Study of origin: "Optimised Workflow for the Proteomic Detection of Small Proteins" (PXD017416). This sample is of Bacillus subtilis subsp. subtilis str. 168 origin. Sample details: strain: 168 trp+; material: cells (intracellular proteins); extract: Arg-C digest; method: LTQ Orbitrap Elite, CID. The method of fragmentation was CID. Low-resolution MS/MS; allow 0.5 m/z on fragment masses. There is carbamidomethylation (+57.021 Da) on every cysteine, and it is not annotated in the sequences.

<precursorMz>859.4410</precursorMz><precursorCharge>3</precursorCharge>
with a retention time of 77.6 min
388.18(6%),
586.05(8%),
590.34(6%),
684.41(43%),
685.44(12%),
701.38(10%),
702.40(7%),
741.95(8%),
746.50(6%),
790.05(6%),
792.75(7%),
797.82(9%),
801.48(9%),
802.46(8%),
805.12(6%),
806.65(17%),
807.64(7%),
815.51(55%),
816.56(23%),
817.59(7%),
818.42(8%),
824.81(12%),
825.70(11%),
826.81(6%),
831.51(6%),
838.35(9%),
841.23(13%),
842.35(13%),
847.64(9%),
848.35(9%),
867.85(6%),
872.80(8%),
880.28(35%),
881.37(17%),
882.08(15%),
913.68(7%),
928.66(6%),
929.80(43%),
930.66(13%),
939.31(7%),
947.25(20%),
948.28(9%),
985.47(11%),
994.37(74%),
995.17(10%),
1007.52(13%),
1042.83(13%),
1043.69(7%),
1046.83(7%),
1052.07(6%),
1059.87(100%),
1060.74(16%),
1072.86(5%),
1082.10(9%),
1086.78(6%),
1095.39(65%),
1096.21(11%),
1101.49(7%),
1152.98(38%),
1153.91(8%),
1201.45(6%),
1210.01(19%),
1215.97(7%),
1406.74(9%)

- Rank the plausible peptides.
  TGNDAMEVFEQALKNIMPVLEVK (almost certain, 99%)

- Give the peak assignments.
  1059.87 y18^2+
994.37 y17^2+
1095.39 y19^2+
815.51 y7
684.41 y6
929.80 y16^2+
1152.98 y20^2+
880.28 y15^2+
816.56 y7 M+1
947.25 b17^2+
1210.01 y21^2+
806.65 y14^2+
1042.83 y9
685.44 y6 M+1
824.81 b15^2+
1406.74 b13
586.05 y10^2+
818.42 b8
741.95 y13^2+
1215.97 b22^2+
1043.69 y9 M+1
1101.49 b20^2+
388.18 b4
928.66 y8
590.34 b6

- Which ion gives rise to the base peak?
  The ion observed at m/z 1059.87 is y18^2+. It represents the last 18 residues (MEVFEQALKNIMPVLEVK), charge 2+.

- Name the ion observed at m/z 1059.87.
  The identity of the m/z 1059.87 peak is y18^2+: the last 18 residues (MEVFEQALKNIMPVLEVK), charge 2+.